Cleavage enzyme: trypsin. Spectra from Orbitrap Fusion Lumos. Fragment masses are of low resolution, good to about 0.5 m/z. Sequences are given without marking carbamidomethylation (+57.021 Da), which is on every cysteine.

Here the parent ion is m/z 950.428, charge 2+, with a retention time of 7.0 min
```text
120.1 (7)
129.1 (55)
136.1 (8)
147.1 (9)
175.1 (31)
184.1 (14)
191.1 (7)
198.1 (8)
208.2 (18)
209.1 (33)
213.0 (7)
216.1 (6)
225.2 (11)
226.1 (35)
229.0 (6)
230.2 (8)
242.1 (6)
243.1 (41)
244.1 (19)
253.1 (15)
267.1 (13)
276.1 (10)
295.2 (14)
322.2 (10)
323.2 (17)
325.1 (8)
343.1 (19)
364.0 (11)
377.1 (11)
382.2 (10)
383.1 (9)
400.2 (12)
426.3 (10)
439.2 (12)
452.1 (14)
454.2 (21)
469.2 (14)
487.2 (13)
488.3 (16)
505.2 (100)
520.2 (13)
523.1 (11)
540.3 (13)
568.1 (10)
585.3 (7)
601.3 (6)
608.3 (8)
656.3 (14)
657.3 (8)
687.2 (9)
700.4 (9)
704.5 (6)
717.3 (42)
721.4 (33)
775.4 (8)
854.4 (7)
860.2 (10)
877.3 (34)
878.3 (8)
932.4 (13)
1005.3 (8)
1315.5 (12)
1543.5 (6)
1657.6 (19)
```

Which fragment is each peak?
y1 +R 175.1
y3 +MA 377.1
y4 +Q 505.2
y6 +PD 717.3
y7 +C 877.3
y8 +Q 1005.3
y10 +FY 1315.5
y13 +NEV 1657.6
b2 +NK 243.1
b5 +NEV 585.3
y2-NH3 229.0
y4-H2O 487.2
y4-NH3 488.3
y6-NH3 700.4
y7-NH3 860.2
b2-H2O 225.2
b2-NH3 226.1
b4-NH3 469.2
b5-NH3 568.1
b14-H2O++ 854.4
a6 704.5
y7++ or b7-H2O++ 439.2
Imm-F 120.1
Imm-Y 136.1
y7 iso1 878.3

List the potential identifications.
NKNEVFYQCPDQMAR (high)

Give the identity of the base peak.
Identity of m/z 505.2: y4 - the last 4 residues (QMAR), charge 1+.

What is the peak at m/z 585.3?
Ion: b5. m/z: 585.3. Corresponds to the first 5 residues (NKNEV), charge 1+.